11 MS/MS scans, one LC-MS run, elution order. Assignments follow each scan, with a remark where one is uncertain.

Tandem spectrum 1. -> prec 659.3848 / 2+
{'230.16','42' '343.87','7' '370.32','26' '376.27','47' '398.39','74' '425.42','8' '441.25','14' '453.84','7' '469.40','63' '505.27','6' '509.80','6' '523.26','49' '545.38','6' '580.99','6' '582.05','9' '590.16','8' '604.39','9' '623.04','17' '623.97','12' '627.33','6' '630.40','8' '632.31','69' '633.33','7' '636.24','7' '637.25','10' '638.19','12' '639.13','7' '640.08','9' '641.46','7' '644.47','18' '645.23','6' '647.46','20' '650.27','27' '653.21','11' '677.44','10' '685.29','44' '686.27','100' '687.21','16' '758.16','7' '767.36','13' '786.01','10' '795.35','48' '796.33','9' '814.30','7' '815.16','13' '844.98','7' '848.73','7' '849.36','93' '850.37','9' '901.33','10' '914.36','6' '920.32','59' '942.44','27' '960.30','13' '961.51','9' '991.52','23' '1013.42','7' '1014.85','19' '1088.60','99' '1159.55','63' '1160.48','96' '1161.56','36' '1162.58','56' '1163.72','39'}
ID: [TMT6plex]-PAAYYFK[TMT6plex]
Posterior probability: 0.99
Close rivals: nothing close
Mods: a TMT 6/10/11-plex tag on the N-terminus and a TMT 6/10/11-plex tag on K7 | Precursor mass error: +1.2 ppm | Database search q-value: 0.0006 | Stretches of unproven order: none
Matched peaks:
a2	370.32
y1	376.27
b2	398.39
y4^2	425.42
a3	441.25
b3	469.40
y2-18	505.27
y2	523.26
b4	632.31
b4 isotope	633.33
parent-18^2	650.27
y3	686.27
y3 isotope	687.21
a5	767.36
b5	795.35
b5 isotope	796.33
y4	849.36
y4 isotope	850.37
a6	914.36
y5	920.32
b6	942.44
y6	991.52

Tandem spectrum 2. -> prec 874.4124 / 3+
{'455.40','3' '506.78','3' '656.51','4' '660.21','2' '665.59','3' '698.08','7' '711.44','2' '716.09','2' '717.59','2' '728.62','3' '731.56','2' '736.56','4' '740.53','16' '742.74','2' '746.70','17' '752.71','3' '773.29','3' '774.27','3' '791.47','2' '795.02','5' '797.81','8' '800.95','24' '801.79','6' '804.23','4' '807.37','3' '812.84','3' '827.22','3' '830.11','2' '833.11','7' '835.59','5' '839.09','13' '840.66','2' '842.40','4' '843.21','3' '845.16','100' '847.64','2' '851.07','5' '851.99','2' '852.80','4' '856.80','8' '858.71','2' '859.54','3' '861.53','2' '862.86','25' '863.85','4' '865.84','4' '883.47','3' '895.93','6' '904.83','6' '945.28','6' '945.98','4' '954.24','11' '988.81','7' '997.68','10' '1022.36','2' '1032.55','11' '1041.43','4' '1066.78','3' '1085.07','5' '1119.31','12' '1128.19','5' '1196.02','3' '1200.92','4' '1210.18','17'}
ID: [TMT6plex]-PGEFIHTNWTGHGGSVSSSSYNA
Posterior probability: 0.99
Close rivals: nothing close
Mods: a TMT 6/10/11-plex tag on the N-terminus | Precursor mass error: +0.3 ppm | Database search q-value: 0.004 | Stretches of unproven order: P1-F4, T7-V16, S18-N22
Matched peaks:
b4	660.21
y21^3 or b20-18^3	746.70
b5	773.29
b22^3	845.16
y17^2	856.80
b16^2	954.24
b17^2	997.68
b20-18^2 or y21^2	1119.31

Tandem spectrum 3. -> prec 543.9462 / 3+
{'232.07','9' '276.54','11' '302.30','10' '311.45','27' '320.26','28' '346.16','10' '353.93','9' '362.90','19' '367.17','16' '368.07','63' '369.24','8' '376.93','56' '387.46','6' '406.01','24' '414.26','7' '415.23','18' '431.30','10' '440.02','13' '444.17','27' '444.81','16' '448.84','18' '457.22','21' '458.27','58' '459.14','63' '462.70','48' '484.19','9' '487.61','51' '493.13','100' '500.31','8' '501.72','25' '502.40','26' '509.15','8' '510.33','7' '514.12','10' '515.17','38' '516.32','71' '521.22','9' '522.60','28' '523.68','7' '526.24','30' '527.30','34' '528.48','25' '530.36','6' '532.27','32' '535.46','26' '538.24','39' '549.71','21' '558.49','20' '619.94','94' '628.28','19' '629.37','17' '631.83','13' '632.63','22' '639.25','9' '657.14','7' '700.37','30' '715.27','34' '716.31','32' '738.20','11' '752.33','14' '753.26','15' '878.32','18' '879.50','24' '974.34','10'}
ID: [TMT6plex]-HQGSLYSLFPDH
Posterior probability: 0.99
Close rivals: nothing close
Mods: a TMT 6/10/11-plex tag on the N-terminus | Precursor mass error: +1.1 ppm | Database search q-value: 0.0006 | Stretches of unproven order: Q2-G3, P10-D11
Matched peaks:
b3^2	276.54
b4^2	320.26
b1	367.17
y3	368.07
y3 isotope	369.24
b5^2	376.93
y7^2	440.02
b6^2	458.27
b7^2	501.72
y4	515.17
parent-18^3	538.24
b8^2	558.49
y5	628.28
b9^2	631.83
y11^2	632.63
b4	639.25
y6	715.27
b11^2	738.20
b5	752.33
y7	878.32

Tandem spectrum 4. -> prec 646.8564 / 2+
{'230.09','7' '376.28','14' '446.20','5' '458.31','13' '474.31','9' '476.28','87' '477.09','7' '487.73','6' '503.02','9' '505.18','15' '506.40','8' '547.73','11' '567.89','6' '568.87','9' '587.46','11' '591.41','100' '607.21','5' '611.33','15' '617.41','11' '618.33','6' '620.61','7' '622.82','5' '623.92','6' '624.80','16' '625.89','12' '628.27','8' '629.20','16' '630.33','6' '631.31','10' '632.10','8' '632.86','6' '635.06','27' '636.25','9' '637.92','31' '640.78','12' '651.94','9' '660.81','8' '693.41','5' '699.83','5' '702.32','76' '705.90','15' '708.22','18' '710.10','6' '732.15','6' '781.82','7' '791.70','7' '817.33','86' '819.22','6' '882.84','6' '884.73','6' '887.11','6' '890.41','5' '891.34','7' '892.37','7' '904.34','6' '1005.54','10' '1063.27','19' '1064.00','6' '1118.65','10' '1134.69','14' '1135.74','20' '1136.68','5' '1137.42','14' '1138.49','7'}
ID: [TMT6plex]-PFLDDSTLR
Posterior probability: 0.99
Close rivals: nothing close
Mods: a TMT 6/10/11-plex tag on the N-terminus | Precursor mass error: +0.6 ppm | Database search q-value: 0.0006 | Stretches of unproven order: P1-F2
Matched peaks:
a2	446.20
y4-18	458.31
b2	474.31
y4	476.28
y4 isotope	477.09
b3	587.46
y5	591.41
parent-18^2	637.92
b4	702.32
b5	817.33
b6	904.34
b7	1005.54
b8	1118.65

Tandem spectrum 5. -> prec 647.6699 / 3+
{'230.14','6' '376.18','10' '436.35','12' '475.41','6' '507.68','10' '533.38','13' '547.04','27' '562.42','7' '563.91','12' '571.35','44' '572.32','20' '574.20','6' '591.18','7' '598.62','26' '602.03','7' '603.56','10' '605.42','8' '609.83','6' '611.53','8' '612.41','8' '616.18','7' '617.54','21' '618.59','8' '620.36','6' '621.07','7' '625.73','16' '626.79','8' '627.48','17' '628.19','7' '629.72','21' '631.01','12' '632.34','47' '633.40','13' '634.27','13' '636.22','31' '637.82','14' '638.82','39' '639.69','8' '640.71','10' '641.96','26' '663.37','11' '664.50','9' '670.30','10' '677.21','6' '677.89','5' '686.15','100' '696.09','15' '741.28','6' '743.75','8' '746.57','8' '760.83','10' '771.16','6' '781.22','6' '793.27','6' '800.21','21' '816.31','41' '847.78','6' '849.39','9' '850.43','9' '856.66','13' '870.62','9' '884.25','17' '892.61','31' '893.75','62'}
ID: not identified

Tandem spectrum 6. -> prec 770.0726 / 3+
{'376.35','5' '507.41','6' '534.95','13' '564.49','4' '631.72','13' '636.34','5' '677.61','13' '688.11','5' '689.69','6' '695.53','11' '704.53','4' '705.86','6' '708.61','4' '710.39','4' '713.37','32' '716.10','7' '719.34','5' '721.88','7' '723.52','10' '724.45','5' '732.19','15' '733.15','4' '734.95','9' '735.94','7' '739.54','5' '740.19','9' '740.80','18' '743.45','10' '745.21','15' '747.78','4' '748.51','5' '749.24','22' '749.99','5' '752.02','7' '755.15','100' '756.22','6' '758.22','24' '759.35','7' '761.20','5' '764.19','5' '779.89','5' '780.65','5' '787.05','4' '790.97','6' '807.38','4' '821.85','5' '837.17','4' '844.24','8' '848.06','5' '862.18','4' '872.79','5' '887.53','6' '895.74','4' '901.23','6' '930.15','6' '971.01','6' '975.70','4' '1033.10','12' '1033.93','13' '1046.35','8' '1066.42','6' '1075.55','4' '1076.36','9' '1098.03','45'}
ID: [TMT6plex]-YNGATFQNDIALIEMK[TMT6plex], carrying a sodium ion in place of a proton (+21.982 Da) at an undetermined site
Posterior probability: 0.90
Close rivals: nothing close
Matched peaks:
b9^2	631.72
y10^2	713.37
b11^2	723.52
y4-17	732.19
y4-17 isotope	733.15
y4	749.24
y5-18	844.24
y5	862.18
y13^2	872.79
y7	1046.35

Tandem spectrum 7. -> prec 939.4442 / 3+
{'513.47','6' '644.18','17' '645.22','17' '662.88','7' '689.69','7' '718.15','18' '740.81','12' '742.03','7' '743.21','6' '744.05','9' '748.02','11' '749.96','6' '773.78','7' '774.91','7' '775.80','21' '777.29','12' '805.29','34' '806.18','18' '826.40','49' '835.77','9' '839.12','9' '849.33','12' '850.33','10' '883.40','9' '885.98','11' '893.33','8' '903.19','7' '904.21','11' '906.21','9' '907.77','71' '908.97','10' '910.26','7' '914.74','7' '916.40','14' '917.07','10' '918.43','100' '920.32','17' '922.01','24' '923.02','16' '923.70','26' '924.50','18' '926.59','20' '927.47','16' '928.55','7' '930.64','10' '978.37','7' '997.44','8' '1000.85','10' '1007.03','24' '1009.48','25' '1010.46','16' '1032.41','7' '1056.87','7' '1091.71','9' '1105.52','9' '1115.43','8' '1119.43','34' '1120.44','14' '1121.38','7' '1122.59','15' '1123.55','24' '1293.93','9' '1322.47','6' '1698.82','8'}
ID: [TMT6plex]-M[Oxidation]VNQSPGC[Carbamidomethyl]PDYSILSFMGAFHGR
Posterior probability: 0.90
Close rivals: nothing close
Mods: a TMT 6/10/11-plex tag on the N-terminus, oxidation on M1 and carbamidomethylation on C8 | Precursor mass error: +0.9 ppm | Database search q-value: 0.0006 | Stretches of unproven order: M1-Q4, P6-C8, P9-Y11, S12-I13, S15-M17, A19-R23
Matched peaks:
y6	644.18
b4	718.15
b11^2	748.02
a5	777.29
b5	805.29
b5 isotope	806.18
y15^2	849.33
b14^2 or y8-18	904.21
y16-18^2	920.32
y18-18^2	997.44
y9	1009.48
y9 isotope	1010.46
b18^2	1115.43
b8	1119.43
b8 isotope	1120.44
y10	1122.59
y12	1322.47

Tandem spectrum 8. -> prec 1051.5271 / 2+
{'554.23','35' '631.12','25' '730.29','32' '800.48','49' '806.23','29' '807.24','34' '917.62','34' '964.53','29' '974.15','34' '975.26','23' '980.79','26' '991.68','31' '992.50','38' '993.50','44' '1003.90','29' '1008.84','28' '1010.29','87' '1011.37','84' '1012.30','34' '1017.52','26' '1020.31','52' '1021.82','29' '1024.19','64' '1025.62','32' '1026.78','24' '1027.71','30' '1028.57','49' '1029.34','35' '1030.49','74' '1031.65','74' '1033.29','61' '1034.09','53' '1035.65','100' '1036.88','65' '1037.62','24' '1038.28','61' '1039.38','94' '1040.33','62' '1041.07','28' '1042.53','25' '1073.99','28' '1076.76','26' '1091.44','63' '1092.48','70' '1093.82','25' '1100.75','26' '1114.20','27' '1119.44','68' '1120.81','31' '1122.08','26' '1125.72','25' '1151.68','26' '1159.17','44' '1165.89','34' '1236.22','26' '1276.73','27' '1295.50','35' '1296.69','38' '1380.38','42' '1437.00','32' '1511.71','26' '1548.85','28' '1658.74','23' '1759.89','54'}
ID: [TMT6plex]-ITFSQ[Deamidated]WVPLMDESYR
Posterior probability: 0.85
Close rivals: other (prob. 0.15)
Mods: a TMT 6/10/11-plex tag on the N-terminus and deamidation on Q5 | Precursor mass error: +0.2 ppm | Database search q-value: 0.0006 | Stretches of unproven order: S4-Q5, P8-L9, M10-D11, E12-R15
Matched peaks:
y4	554.23
y6	800.48
b5	807.24
b6	993.50
y8	1010.29
parent-18^2	1042.53
b7	1092.48
y10	1295.50
y12	1511.71
b11	1548.85
y13	1658.74
y14	1759.89

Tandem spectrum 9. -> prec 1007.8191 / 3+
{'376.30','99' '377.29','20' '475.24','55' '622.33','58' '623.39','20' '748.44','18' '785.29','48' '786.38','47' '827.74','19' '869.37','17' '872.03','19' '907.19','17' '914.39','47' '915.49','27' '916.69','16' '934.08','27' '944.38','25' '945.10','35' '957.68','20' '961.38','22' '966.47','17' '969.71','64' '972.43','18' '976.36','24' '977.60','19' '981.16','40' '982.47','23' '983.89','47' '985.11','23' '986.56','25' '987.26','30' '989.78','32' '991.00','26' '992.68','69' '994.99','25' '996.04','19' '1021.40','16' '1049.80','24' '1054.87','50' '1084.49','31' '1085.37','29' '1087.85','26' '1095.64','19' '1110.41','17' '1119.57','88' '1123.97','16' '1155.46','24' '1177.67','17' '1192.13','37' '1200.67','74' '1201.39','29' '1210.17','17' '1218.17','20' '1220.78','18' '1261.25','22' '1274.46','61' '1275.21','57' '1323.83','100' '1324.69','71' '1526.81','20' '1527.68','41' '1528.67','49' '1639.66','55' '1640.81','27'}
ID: [TMT6plex]-AW[Dioxidation]GSEMNC[Carbamidomethyl]DTNPLEAGLEYFVK[TMT6plex]
Posterior probability: 0.25
Close rivals: [TMT6plex]-AWGSEM[Dioxidation]NC[Carbamidomethyl]DTNPLEAGLEYFVK[TMT6plex] (prob. 0.10); other (prob. 0.65)
Matched peaks for the first candidate:
y1	376.30
y1 isotope	377.29
y2	475.24
y3	622.33
y3 isotope	623.39
y4	785.29
b13^2	869.37
y5	914.39
y5 isotope	915.49
b14^2	934.08
b15^2	969.71
y15^2	992.68
y16^2	1049.80
b17^2	1054.87
y7	1084.49
y8	1155.46
b19^2	1200.67
b20^2	1274.46
b21^2	1323.83

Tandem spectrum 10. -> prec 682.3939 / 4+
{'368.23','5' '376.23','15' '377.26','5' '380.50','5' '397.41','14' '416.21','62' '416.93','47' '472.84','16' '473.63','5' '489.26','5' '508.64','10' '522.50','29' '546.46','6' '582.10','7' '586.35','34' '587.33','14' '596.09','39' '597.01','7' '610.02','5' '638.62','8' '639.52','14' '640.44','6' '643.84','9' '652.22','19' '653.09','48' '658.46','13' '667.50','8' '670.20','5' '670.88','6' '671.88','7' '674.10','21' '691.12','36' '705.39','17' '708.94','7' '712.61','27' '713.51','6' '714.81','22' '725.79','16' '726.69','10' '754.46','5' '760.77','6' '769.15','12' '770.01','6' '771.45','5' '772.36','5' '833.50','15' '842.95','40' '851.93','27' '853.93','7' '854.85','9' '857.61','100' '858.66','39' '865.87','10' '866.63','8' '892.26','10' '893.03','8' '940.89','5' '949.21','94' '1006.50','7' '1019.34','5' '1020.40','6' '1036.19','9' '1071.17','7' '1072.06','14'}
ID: [TMT6plex]-K[TMT6plex]EDLVFIFWAPENAPLK[TMT6plex] + a sodium ion in place of a proton (+21.982 Da) (site open)
Posterior probability: 0.90
Close rivals: nothing close
Matched peaks:
y1	376.23
y1 isotope	377.26
b3^2	416.21
b4^2	472.84
y2	489.26
b5^2	522.50
y3	586.35
b6^2	596.09
y9^2	638.62
y10^2	712.61
b8^2	725.79
y5-17	754.46
y11^2	769.15
y5	771.45
y12-18^2	833.50
y12^2	842.95
b10^2	854.85
y13^2	892.26

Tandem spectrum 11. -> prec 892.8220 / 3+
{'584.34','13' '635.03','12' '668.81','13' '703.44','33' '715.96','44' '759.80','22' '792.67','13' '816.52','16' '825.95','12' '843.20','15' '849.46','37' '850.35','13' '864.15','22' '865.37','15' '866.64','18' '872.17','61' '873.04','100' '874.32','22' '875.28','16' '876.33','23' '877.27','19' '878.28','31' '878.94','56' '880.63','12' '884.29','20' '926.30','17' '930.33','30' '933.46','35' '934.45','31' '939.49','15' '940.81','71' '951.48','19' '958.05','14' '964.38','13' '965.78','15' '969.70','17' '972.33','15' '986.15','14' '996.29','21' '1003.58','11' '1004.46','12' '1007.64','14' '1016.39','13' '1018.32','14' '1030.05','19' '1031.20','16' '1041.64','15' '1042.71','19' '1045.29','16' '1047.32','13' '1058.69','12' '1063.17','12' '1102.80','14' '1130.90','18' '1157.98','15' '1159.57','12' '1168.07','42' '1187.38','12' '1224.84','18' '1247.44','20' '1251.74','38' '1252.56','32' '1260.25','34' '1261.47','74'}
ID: [TMT6plex]-LLQYADALEHLLSTGQGVVLER and a sodium ion in place of a proton (+21.982 Da), position not fixed by the fragments
Posterior probability: 0.90
Close rivals: nothing close
Matched peaks:
b3	584.34
b10^2	703.44
b12^2	816.52
y17^2 or b15-18^2	930.33
b6	933.46
y18^2	965.78
b7	1004.46
y19^2	1047.32
b19^2	1130.90
y21^2	1168.07
b20^2	1187.38
b21^2	1251.74

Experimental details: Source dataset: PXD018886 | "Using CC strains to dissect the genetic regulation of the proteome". The biological material was derived from Mus musculus. Sample details: material: liver; strain: Collaborative Cross inbred strains (mixed); mixed: 10 Collaborative Cross mice of both sexes plus pooled reference channel. Protein cleavage by trypsin. Precursors were fragmented using CID; instrument: Orbitrap Fusion Lumos. Fragments were measured at unit resolution, so match them within 0.5 m/z.